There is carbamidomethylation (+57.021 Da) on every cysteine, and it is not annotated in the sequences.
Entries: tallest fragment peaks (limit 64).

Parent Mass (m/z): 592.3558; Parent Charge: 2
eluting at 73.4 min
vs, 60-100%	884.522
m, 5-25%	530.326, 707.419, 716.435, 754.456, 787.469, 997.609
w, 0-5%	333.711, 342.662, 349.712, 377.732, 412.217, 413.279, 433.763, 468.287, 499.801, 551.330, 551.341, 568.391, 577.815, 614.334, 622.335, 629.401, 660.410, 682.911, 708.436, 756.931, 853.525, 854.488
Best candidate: SVLPASVLLER (confidence 99%)
Modified residues: none; Formula: C53H94N14O16; Theoretical neutral mass: 1182.6972 Da; Error: -0.1 ppm; Intensity explained: 76%; Bond coverage: 6 of 10
Fragment assignments:
530.33  y4
629.40  y5
716.44  y6
787.47  y7
884.52  y8
997.61  y9
468.29  b5
349.71  y6-H2O(2+)
433.76  y8-H2O(2+)
413.28  SVLL internal

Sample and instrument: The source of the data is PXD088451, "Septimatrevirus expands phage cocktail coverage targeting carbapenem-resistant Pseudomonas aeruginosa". Protein digestion was performed with trypsin. Mass spectrometer: timsTOF HT.